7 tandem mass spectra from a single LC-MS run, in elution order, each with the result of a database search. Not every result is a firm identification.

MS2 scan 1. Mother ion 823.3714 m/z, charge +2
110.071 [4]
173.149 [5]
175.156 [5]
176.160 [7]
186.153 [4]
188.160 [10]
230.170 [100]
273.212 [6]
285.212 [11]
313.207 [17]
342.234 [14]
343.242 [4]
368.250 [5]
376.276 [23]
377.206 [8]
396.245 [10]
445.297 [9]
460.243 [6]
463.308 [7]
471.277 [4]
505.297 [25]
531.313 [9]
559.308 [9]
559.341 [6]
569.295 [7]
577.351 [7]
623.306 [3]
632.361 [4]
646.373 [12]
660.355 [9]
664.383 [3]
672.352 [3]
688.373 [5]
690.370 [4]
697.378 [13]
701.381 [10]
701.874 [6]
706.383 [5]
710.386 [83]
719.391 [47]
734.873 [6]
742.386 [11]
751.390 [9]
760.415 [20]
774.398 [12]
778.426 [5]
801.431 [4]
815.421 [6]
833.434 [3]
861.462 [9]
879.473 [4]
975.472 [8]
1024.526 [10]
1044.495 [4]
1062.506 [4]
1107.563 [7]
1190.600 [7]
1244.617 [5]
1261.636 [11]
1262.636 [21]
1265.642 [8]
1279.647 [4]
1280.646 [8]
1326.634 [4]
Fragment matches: y1 +K[TMT6plex] (376.28); y2 +S (463.31); y3 +N (577.35); y4 +S (664.38); y5 +N (778.43); b1 +[TMT6plex]-M[Oxidation] (377.21); y2-H2O (445.30); y3-H2O (559.34); y4-H2O (646.37); y5-H2O (760.42); y6-H3PO4 (861.46); y7-H3PO4 (1024.53); b2-CH4SO (460.24); b3-CH4SO (623.31); cleaved tag (230.17)
Possible sequences:
  [TMT6plex]-M[Oxidation]M[Oxidation]YT[Phospho]NSNSK[TMT6plex] | 0.50
  [TMT6plex]-M[Oxidation]M[Oxidation]YTNS[Phospho]NSK[TMT6plex] | 0.45
Same sequence; the site is what is uncertain.

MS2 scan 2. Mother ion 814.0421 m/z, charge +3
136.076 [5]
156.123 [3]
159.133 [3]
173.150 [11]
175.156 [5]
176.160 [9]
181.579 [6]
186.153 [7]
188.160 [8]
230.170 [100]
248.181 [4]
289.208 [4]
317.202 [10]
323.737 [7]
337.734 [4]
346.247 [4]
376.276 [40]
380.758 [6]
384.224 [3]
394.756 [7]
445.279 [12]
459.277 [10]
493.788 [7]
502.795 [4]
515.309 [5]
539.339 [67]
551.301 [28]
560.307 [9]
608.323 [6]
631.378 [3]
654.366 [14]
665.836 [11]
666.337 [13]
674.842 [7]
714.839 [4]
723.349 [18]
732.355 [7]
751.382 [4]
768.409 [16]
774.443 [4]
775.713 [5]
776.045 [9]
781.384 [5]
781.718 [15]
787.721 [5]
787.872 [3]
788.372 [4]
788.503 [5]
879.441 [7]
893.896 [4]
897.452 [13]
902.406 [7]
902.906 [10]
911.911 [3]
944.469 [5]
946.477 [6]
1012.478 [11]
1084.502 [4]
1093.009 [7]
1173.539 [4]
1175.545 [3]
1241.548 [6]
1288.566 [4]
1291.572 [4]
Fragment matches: y1 +K[TMT6plex] (376.28); y2 +Y (539.34); y3 +D (654.37); y4 +N (768.41); y5 +E (897.45); y6 +D (1012.48); y8 +ND (1241.55); b1 +[TMT6plex]-S (317.20); b2++ +K[TMT6plex] (337.73); b3 +N (788.50); b3++ (394.76); b4++ +E (459.28); y4-NH3 (751.38); y5-H2O (879.44); b5-H3PO4++ (493.79); b6-H3PO4++ (551.30); b7-H3PO4++ (608.32); b8-H3PO4++ (665.84); b9-H3PO4++ (723.35); b10-H3PO4++ (787.87); b12-H3PO4++ (902.41); a1 (289.21); p-H3PO4+++ (781.38); immonium Y (136.08); cleaved tag (230.17); b8-H3PO4++ M+1 (666.34); b10-H3PO4++ M+1 (788.37); b12-H3PO4++ M+1 (902.91)
Possible sequences:
  [TMT6plex]-SK[TMT6plex]NES[Phospho]DNDDENDYK[TMT6plex] | 0.99

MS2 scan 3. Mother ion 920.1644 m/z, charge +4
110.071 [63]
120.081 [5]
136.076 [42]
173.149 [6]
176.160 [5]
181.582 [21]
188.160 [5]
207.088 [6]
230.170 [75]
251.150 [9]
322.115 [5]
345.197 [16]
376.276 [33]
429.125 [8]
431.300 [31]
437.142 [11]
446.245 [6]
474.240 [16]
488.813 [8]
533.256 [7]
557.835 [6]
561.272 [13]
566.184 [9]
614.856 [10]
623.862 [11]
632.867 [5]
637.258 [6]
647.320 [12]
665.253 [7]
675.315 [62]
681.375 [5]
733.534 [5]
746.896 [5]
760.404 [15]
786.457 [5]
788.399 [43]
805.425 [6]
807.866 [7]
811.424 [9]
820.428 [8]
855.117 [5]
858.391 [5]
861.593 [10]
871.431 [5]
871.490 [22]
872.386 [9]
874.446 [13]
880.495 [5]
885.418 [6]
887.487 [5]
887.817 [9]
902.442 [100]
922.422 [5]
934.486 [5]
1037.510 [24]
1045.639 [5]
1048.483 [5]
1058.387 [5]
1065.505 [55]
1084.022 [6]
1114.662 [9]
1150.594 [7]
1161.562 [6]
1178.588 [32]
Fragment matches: y1 +K[TMT6plex] (376.28); y2 +K[TMT6plex] (733.53); y3 +Q (861.59); y3++ (431.30); y4++ +D (488.81); b1 +[TMT6plex]-D (345.20); b2 +E (474.24); b3 +S (561.27); b4 +N (675.32); b5 +L (788.40); b6 +N (902.44); b7 +Y (1065.51); b8 +L (1178.59); y5-H3PO4 (1045.64); y7-H3PO4++ (623.86); y8-H3PO4++ (681.38); y9-H3PO4++ (746.90); y10-H3PO4++ (820.43); y12-H3PO4++ (934.49); b6-NH3 (885.42); b7-NH3 (1048.48); b8-NH3 (1161.56); b12-H3PO4++ (807.87); b13-H3PO4++ (872.39); a2 (446.25); a4 (647.32); a5 (760.40); a6 (874.45); a7 (1037.51); a8 (1150.59); int. LH (251.15); immonium H (110.07); immonium F (120.08); immonium Y (136.08); cleaved tag (230.17)
Possible sequences:
  [TMT6plex]-DESNLNYLHS[Phospho]DDEVFMDNSS[Phospho]DQK[TMT6plex]K[TMT6plex] | 0.80
  [TMT6plex]-DESNLNYLHS[Phospho]DDEVFMDNS[Phospho]SDQK[TMT6plex]K[TMT6plex] | 0.20
Same sequence; the site is what is uncertain.

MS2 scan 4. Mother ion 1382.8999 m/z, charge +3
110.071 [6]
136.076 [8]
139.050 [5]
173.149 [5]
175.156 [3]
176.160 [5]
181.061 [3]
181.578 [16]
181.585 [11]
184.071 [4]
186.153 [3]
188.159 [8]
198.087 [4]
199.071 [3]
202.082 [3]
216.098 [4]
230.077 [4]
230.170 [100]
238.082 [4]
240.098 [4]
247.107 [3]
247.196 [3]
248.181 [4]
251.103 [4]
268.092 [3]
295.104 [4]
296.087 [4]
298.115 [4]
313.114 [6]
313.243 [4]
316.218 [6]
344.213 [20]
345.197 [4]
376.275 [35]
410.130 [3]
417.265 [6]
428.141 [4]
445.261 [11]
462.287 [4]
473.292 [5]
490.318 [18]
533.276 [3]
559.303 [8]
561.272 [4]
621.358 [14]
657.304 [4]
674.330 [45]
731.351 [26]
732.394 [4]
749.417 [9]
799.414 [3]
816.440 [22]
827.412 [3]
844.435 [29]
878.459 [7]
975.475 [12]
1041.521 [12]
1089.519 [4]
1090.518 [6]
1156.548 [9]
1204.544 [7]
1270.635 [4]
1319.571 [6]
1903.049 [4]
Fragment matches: y1 +K[TMT6plex] (376.28); y2 +N (490.32); y3 +M (621.36); y4 +Q (749.42); y5 +E (878.46); y6 +Y (1041.52); y7 +D (1156.55); b1 +[TMT6plex]-N (344.21); b2 +T (445.26); b3 +N (559.30); b4 +D (674.33); b5 +G (731.35); b6 +L (844.44); b7 +M (975.48); b8 +N (1089.52); b9 +D (1204.54); b10 +D (1319.57); y2-NH3 (473.29); y4-NH3 (732.39); b4-NH3 (657.30); b6-NH3 (827.41); a1 (316.22); a2 (417.27); a6 (816.44); int. NS-H2O (184.07); int. TN-H2O (198.09); int. NS (202.08); int. TN (216.10); int. ND (230.08); immonium Y (136.08); cleaved tag (230.17)
Possible sequences:
  [TMT6plex]-NTNDGLMNDDM[Oxidation]NSQYDS[Phospho]ENS[Phospho]NLIDYEQMNK[TMT6plex] | 0.20
  [TMT6plex]-NTNDGLMNDDM[Oxidation]NS[Phospho]QYDS[Phospho]ENSNLIDYEQMNK[TMT6plex] | 0.20
  [TMT6plex]-NTNDGLMNDDM[Oxidation]NS[Phospho]QYDSENS[Phospho]NLIDYEQMNK[TMT6plex] | 0.20
  [TMT6plex]-NTNDGLMNDDM[Oxidation]NSQY[Phospho]DSENS[Phospho]NLIDYEQMNK[TMT6plex] | 0.10
Same sequence; the site is what is uncertain.

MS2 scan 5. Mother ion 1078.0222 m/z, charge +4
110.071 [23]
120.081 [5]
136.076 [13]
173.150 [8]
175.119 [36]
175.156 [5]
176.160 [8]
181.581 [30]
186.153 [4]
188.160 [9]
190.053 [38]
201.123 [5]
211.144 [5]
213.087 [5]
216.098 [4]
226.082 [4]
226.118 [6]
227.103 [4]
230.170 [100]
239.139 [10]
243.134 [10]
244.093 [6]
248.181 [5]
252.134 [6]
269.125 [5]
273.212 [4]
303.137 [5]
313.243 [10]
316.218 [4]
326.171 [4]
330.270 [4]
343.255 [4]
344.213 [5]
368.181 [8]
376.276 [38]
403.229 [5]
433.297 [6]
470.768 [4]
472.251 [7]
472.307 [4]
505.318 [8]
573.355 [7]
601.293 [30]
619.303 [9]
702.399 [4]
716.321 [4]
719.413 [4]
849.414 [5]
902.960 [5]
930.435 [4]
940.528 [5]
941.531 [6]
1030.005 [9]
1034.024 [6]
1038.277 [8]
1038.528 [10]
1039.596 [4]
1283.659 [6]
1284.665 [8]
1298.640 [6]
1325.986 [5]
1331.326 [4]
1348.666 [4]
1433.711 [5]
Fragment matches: y1 +R (175.12); y3 +VE (403.23); b1 +[Acetyl]-M[Oxidation] (190.05); b2 +L (303.14); y4-H3PO4 (472.25); y5-H3PO4 (601.29); y6-H3PO4 (716.32); b2-CH4SO (239.14); b3-CH4SO (368.18); b6-CH4SO (940.53); b7-CH4SO (1039.60); int. TNK[TMT6plex] (573.36); int. ETNK[TMT6plex] (702.40); immonium F (120.08); immonium Y (136.08); cleaved tag (230.17); b6-CH4SO M+1 (941.53)
Possible sequences:
  [Acetyl]-M[Oxidation]LETNK[TMT6plex]VEDATVNEYVERPEEFNK[TMT6plex]LDES[Phospho]VER | 0.65
  [Acetyl]-M[Oxidation]LET[Phospho]NK[TMT6plex]VEDATVNEYVERPEEFNK[TMT6plex]LDESVER | 0.10
  [Acetyl]-M[Oxidation]LETNK[TMT6plex]VEDATVNEY[Phospho]VERPEEFNK[TMT6plex]LDESVER | 0.05
Same sequence; the site is what is uncertain.

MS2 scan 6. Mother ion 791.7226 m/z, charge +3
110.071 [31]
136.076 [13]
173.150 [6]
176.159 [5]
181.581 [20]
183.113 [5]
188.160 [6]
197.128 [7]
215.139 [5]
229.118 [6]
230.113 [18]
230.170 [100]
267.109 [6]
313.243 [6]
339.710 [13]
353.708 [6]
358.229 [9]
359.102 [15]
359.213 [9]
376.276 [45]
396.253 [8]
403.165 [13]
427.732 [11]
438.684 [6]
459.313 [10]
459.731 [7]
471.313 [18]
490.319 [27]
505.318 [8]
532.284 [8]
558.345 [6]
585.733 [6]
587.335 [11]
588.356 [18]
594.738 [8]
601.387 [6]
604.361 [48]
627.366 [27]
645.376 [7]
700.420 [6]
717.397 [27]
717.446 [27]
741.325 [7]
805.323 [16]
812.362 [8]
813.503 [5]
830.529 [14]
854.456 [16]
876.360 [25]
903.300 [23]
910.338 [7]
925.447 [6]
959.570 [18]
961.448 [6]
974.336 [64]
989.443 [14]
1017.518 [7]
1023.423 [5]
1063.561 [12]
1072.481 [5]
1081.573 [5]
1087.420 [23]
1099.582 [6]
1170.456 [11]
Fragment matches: y1 +K[TMT6plex] (376.28); y5++ (459.73); b2 +[TMT6plex]-GA (358.23); b3 +L (471.31); b4 +S (558.35); b5 +S (645.38); b9 (1099.58); y2-CH4SO (459.31); y3-CH4SO (588.36); y4-CH4SO (717.40); y5-CH4SO (854.46); y5-CH4SO++ (427.73); b5-H2O (627.37); b9-H2O (1081.57); immonium H (110.07); immonium Y (136.08); cleaved tag (230.17)
Possible sequences:
  [TMT6plex]-GALSSPLEDLY[Phospho]HEEM[Oxidation]K[TMT6plex] | 0.80
  [TMT6plex]-GALSS[Phospho]PLEDLYHEEM[Oxidation]K[TMT6plex] | 0.05
Same sequence; the site is what is uncertain.

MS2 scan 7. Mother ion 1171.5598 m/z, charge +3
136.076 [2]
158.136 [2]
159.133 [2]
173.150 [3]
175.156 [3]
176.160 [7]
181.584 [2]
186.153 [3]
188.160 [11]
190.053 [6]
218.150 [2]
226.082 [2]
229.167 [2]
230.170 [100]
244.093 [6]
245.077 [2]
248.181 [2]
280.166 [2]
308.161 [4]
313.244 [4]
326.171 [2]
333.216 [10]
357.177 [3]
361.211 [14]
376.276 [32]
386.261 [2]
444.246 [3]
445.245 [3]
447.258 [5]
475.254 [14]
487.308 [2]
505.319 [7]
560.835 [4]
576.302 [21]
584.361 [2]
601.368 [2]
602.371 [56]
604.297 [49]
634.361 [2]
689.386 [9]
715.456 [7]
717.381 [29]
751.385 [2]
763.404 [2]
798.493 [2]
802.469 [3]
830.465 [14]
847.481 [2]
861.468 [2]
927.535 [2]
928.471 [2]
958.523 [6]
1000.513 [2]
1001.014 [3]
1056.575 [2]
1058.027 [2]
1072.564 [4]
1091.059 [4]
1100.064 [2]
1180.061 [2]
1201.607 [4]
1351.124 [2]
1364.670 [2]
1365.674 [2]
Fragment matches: y1 +K[TMT6plex] (376.28); y2 +E (505.32); y3 +P (602.37); y4 +I (715.46); b1 +[TMT6plex]-M (361.21); b2 +N (475.25); b3 +E (604.30); b4 +I (717.38); b5 +I (830.47); b6 +Q (958.52); b7 +N (1072.56); b8 +E (1201.61); b9 +Y (1364.67); b10++ +K[TMT6plex] (861.47); b12++ +YD (1000.51); b13++ +D (1058.03); b15++ +ED (1180.06); y2-H2O (487.31); y3-H2O (584.36); y5-H3PO4 (798.49); y6-H3PO4 (927.54); y7-H3PO4 (1056.58); a1 (333.22); a2 (447.26); a3 (576.30); a4 (689.39); a5 (802.47); int. NE-H2O (226.08); int. NE (244.09); int. DE (245.08); int. NEI (357.18); int. K[TMT6plex]YDD (751.39); immonium Y (136.08); cleaved tag (230.17); b12++ M+1 (1001.01); b9 M+1 (1365.67)
Possible sequences:
  [TMT6plex]-MNEIIQNEYK[TMT6plex]YDDEDEET[Phospho]IPEK[TMT6plex] | 0.99

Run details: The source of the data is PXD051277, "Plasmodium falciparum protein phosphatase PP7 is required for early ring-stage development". The sample was obtained from Plasmodium falciparum 3D7. Saponin-lysed schizont pellets, urea lysis, LysC/trypsin digestion, TMT10plex labelling and pooling, SMOAC (TiO2 then Fe-NTA) phosphopeptide enrichment, basic reversed-phase fractionation; Orbitrap Eclipse with HCD MS2 or SPS-MS3 acquisition. Conditions of this sample: strain: 3D7 DiCre PP7-HA:loxP; material: schizonts (saponin-lysed parasite pellet); medium: RPMI 1640 with Albumax II in human erythrocytes; extract: SMOAC phosphopeptide enrichment, basic reversed-phase fractionation; tmt channels: vehicle (DMSO) vs rapamycin-induced PP7 disruption, 5 each; fraction: fraction 4. Proteins were cut into peptides with trypsin. Acquisition details: instrument Orbitrap Eclipse, fragmentation HCD.